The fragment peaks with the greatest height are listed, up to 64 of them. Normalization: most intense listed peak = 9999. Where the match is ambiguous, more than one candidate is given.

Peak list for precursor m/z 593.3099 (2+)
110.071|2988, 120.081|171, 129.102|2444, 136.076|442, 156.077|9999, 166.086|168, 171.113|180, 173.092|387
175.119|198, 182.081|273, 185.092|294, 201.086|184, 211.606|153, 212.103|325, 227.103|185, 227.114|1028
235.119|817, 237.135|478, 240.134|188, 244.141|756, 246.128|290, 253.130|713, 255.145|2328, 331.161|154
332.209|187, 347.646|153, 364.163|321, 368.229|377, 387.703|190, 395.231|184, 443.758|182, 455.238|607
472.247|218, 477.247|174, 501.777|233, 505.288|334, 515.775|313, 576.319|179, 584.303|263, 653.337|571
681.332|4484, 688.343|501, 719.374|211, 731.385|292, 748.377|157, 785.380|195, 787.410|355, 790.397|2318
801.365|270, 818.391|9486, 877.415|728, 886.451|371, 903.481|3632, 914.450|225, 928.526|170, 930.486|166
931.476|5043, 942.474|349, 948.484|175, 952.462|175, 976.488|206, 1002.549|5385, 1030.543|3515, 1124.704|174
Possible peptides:
  SRPNPEHLVH | 99%
Modifications: none; Chemical formula: C51H80N18O15; Calculated monoisotopic mass: 1184.6051 Da; Precursor mass error: +0.2 ppm; Intensity explained: 83%; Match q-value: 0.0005; Specificity: one end was not made by the enzyme
Peak identities: 156.077 y1+ | 818.391 b7+ | 1002.549 a9+ | 931.476 b8+ | 681.332 b6+ | 903.481 a8+ | 1030.543 b9+ | 110.071 imm H | 255.145 y2+ | 790.397 a7+ | 227.114 b2-NH3+ | 244.141 b2+ | 455.238 b4+ | 653.337 a6+ | 688.343 internal PNPEHL | 237.135 y2-H2O+ | 368.229 y3+ | 942.474 y8+ | 505.288 y4+ | 212.103 internal PN | 364.163 internal PEH | 515.775 b9++ | 731.385 y6+ | 801.365 b7-NH3+ | 584.303 p-H2O++ | 914.450 b8-NH3+ | 227.103 internal PE | 576.319 internal PEHLV | 477.247 internal PEHL

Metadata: The sample was prepared from Caenorhabditis elegans. Enzyme: chymotrypsin.